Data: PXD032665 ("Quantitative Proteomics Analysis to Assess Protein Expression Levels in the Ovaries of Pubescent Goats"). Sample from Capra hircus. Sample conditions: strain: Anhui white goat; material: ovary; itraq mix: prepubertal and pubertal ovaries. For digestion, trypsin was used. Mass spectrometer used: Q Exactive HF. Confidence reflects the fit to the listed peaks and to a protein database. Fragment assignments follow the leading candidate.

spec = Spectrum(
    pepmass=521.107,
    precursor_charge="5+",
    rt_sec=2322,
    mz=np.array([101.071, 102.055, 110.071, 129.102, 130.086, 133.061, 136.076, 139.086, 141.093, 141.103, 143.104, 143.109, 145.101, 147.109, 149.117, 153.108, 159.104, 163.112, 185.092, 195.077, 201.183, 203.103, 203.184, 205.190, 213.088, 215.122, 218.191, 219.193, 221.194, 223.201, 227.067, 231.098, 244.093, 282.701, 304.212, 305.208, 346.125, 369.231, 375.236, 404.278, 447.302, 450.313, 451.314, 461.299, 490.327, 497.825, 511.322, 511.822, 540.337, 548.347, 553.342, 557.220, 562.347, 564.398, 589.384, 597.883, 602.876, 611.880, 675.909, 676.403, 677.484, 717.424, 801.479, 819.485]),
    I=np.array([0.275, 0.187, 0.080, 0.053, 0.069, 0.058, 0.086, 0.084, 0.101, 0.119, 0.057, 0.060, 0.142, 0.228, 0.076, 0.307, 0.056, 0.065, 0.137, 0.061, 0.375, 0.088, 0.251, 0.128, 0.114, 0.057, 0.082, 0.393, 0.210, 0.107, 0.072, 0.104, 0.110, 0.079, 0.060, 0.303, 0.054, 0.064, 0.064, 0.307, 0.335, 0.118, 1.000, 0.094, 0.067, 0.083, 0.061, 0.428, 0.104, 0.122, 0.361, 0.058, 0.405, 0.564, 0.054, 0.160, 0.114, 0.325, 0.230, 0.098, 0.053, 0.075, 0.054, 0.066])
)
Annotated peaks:
451.31	y1
564.40	y2
511.82	b4++
562.35	b5++
553.34	b5-H2O++
447.30	b3++
611.88	b6++
404.28	b1
305.21	whole tag
101.07	imm(Q)
675.91	b7++
102.06	imm(E)
185.09	internal TT-H2O
602.88	b6-H2O++
244.09	internal DQ
461.30	b2
203.10	internal TT
282.70	y2++
717.42	b8-H2O++
490.33	internal GK(+304.21)
677.48	y3
Proposed sequence: (+304.21)-VGK(+304.21)ETVQTTEDQILK(+304.21) (prob. 99%)
Chemical formula: C93[13C]21H197N28[15N]3O36
Calculated monoisotopic mass: 2600.5153 Da
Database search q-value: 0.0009
Residues the ladder does not order: T8-Q12